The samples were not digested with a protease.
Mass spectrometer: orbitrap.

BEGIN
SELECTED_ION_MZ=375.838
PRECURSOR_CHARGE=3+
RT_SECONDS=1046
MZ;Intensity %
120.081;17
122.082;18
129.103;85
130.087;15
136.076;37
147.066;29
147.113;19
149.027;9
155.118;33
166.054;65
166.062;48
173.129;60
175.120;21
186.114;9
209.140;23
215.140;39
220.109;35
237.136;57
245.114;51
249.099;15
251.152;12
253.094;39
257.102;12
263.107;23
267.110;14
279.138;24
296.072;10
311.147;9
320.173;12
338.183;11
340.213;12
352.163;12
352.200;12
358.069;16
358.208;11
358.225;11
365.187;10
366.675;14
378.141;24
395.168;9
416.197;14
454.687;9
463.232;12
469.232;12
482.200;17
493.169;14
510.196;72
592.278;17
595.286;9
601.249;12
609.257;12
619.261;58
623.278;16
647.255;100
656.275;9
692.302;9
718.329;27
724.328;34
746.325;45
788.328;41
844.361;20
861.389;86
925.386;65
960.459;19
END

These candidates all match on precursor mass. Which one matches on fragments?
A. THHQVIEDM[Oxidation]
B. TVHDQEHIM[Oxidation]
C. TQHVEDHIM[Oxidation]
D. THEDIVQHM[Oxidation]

B, that is, TVHDQEHIM[Oxidation].

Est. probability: 99%
Interpreted peaks: y1 = 166.054 | y2 = 279.138 | y3 = 416.197 | y6 = 788.328 | y7 = 925.386 | b3 = 338.183 | b8 = 960.459 | y2-CH4SO = 215.140 | y3-CH4SO = 352.200 | y5-NH3 = 656.275 | y6-CH4SO = 724.328 | y7-CH4SO = 861.389 | y7-NH3^2 = 454.687 | b3-H2O = 320.173 | b6-H2O = 692.302 | a2 = 173.129